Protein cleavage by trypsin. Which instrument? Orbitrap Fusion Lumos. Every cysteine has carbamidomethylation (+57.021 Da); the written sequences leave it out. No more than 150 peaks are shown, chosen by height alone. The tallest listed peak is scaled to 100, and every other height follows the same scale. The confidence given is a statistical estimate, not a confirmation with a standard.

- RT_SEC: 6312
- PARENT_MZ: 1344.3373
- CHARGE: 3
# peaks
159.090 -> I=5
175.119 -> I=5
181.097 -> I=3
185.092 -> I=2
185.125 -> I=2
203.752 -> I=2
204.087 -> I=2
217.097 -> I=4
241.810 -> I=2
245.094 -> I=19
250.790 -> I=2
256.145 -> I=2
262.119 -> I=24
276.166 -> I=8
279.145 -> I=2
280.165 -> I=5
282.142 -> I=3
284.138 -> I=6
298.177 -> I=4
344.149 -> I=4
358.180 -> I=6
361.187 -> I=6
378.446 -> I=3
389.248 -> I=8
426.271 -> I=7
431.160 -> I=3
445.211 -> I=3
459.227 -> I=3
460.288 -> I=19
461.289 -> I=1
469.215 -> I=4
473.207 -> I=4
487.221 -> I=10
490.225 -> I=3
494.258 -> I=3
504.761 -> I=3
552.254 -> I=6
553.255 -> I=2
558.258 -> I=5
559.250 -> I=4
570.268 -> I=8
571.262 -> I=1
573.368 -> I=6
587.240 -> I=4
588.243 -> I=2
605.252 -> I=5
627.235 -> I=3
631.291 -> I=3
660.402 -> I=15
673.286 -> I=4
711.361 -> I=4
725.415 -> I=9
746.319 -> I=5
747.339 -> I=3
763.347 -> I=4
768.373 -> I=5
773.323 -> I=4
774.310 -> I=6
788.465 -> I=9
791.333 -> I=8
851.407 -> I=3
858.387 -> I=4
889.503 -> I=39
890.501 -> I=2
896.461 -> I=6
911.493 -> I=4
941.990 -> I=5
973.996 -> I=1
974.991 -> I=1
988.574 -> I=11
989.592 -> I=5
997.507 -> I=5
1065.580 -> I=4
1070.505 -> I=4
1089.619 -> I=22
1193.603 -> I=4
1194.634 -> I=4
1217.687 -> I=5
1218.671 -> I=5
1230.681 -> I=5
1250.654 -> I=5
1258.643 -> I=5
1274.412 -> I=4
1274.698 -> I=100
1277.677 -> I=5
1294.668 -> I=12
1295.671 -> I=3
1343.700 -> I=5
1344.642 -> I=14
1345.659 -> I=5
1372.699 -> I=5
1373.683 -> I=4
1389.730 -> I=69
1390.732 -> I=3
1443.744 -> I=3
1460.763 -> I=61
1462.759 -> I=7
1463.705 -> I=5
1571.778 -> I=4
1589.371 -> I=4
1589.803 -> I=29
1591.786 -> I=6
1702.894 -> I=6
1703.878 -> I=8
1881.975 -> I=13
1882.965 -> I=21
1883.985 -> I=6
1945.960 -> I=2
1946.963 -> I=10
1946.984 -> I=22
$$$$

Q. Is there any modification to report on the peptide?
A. Yes, report oxidation on M20 and deamidation on N24.

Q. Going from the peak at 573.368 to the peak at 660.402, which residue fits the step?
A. Gap: 87.034 | Match: serine (S) | Residue mass: 87.032

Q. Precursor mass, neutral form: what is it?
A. The m/z less the proton mass (1.00728), all multiplied by 3, is 4029.990 Da.

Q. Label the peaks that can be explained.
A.
mz,ion
159.090,imm(W)
175.119,y1
185.092,int PS
245.094,b2-NH3
256.145,int WP-CO
262.119,b2
276.166,y2
280.165,int PSI-H2O
284.138,int WP
298.177,int PSI
358.180,int PM(+15.99)L
361.187,b3
389.248,y3
426.271,int PSIK
459.227,int TPM(+15.99)L
460.288,y4
461.289,y4 13C
469.215,int PWGQ
473.207,b4-NH3
487.221,int PM(+15.99)LE
490.225,b4
558.258,int PM(+15.99)LEA
570.268,int PWGQT
573.368,y5
587.240,b5-H2O
588.243,b5-H2O 13C
605.252,b5
660.402,y6
673.286,int PM(+15.99)LEAN(+0.98)
773.323,b6-H2O
774.310,b6-NH3
788.465,y7
791.333,b6
889.503,y8
890.501,y8 13C
941.990,y18-CH4SO++
973.996,y18++
988.574,y9
1070.505,b9-H2O
1089.619,y10
1217.687,y11
1258.643,y23++
1274.698,y12
1372.699,y13-NH3
1389.730,y13
1390.732,y13 13C
1443.744,y14-NH3
1460.763,y14
1463.705,y27-NH3++
1571.778,y15-H2O
1589.803,y15
1702.894,y16
1946.984,y18

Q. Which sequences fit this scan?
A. FNVEDWPSIKPTTPWGQTPM(+15.99)LEAN(+0.98)GQTVTQSIAITR
Posterior probability: 98%